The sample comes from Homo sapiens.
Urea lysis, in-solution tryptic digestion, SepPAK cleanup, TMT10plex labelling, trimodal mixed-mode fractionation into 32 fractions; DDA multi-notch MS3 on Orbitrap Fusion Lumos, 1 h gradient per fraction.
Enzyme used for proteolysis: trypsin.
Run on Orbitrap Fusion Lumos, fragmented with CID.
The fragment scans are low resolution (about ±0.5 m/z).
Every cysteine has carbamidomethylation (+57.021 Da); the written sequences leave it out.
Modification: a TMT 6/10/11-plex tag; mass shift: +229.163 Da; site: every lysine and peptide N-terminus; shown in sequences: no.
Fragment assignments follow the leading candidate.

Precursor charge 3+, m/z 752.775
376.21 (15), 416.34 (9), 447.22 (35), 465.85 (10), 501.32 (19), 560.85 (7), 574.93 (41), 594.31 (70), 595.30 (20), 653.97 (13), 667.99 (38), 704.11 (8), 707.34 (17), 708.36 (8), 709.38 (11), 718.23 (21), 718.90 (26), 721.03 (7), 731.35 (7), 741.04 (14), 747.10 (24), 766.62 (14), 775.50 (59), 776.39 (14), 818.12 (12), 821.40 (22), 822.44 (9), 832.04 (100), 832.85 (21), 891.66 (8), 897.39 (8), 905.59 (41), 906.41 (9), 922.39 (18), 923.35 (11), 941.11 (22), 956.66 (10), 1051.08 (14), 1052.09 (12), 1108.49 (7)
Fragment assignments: 376.21 (y1), 416.34 (b3++), 447.22 (y2), 465.85 (b4++), 501.32 (b5++), 574.93 (b6++), 594.31 (y3), 595.30 (y3 isotope), 667.99 (b7++), 707.34 (y4), 708.36 (y4 isotope), 709.38 (b8-H2O++), 718.90 (b8++), 775.50 (b9++), 821.40 (y5), 822.44 (y5 isotope), 832.04 (b10++), 905.59 (b11++), 922.39 (y6), 923.35 (y6 isotope), 941.11 (b12++), 956.66 (y12++), 1108.49 (y7)
Plausible peptides:
- DKEVAFWTNLFAK, probability 0.99
Modifications: only the fixed ones; Formula: C99[13C]12H169N20[15N]3O26; Calculated mass: 2255.2923 Da; Intensity explained: 74%; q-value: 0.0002; Source protein: Liver carboxylesterase 1 (CES1, P23141); Location: 541-553; Stretches of unproven order: K2-E3